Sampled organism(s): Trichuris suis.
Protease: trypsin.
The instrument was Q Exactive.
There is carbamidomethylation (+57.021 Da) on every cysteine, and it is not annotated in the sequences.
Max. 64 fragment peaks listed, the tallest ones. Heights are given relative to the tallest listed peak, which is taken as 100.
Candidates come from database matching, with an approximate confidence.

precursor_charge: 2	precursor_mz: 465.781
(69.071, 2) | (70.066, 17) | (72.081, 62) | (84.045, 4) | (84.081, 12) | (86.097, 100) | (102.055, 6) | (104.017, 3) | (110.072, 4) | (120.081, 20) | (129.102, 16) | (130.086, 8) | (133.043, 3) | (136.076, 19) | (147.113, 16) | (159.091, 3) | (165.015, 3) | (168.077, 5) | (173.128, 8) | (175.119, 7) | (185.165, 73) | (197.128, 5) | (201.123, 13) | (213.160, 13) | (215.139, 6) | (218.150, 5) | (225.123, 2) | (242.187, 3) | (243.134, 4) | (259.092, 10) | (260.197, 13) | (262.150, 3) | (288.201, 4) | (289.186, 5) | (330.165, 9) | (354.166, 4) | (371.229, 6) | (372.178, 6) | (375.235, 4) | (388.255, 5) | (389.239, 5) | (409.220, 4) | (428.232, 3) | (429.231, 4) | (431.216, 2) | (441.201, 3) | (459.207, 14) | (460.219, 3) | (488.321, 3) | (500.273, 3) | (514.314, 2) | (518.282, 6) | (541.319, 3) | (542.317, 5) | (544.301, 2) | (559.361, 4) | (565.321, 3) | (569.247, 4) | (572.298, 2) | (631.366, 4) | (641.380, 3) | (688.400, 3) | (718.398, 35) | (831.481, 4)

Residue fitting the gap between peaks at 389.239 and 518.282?
Here the gap is 129.043, a match for glutamate (E) with its residue mass of 129.043.

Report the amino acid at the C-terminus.
That is lysine (K).

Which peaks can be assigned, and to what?
147.113 → y1
260.197 → y2
389.239 → y3
518.282 → y4
631.366 → y5
718.398 → y6
831.481 → y7
213.160 → b2
542.317 → b5
129.102 → y1-18
130.086 → y1-17
242.187 → y2-18
371.229 → y3-18
500.273 → y4-18
185.165 → a2
173.128 → internal-IS-28
201.123 → internal-IS
215.139 → internal-LE-28
225.123 → internal-LE-18
243.134 → internal-LE
259.092 → internal-EE
330.165 → internal-SLE
354.166 → internal-LEE-18
372.178 → internal-LEE
459.207 → internal-SLEE
72.081 → immonium V
84.045 → immonium E-18
84.081 → immonium K-17
86.097 → immonium L/I
102.055 → immonium E

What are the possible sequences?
{"VISLEELK": "secure"}